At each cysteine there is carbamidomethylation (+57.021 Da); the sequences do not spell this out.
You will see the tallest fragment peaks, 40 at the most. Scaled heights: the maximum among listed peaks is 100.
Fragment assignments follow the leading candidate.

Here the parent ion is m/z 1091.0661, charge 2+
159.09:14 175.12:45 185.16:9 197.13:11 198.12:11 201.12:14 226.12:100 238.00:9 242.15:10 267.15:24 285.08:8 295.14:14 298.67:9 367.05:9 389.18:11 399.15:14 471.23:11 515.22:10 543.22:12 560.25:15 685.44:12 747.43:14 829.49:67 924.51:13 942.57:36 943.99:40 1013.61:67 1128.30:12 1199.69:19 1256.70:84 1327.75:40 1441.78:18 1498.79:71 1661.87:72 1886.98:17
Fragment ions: 159.09 -> imm W, 175.12 -> y1, 198.12 -> internal-PQ-CO, 226.12 -> internal-PQ, 242.15 -> internal-ALG, 267.15 -> a2, 295.14 -> b2, 389.18 -> internal-PQY, 560.25 -> internal-PQYGN, 685.44 -> y6, 829.49 -> y8, 942.57 -> y9, 943.99 -> y18²⁺, 1013.61 -> y10, 1199.69 -> y11, 1256.70 -> y12, 1327.75 -> y13, 1441.78 -> y14, 1498.79 -> y15, 1661.87 -> y16, 1886.98 -> y18
Possible identities: {"FFPQYGNAGWALGSNGLLLR": "99%"}
PTMs: none
Elemental formula: C103H149N27O26
Error: +0.4 ppm
Intensity explained: 84%
From protein: Photosynthesis system II assembly factor Ycf48/Hcf136-like domain-containing protein (PTTT1_LOCUS40653, A0A8J9SFF9)
Species: Phaeodactylum tricornutum

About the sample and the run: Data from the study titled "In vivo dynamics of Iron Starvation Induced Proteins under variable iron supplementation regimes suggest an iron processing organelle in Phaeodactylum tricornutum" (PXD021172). The material is from Phaeodactylum tricornutum. Sample details: material: cells. Peptides were produced with trypsin as the protease. The peptides were measured on Q Exactive Plus.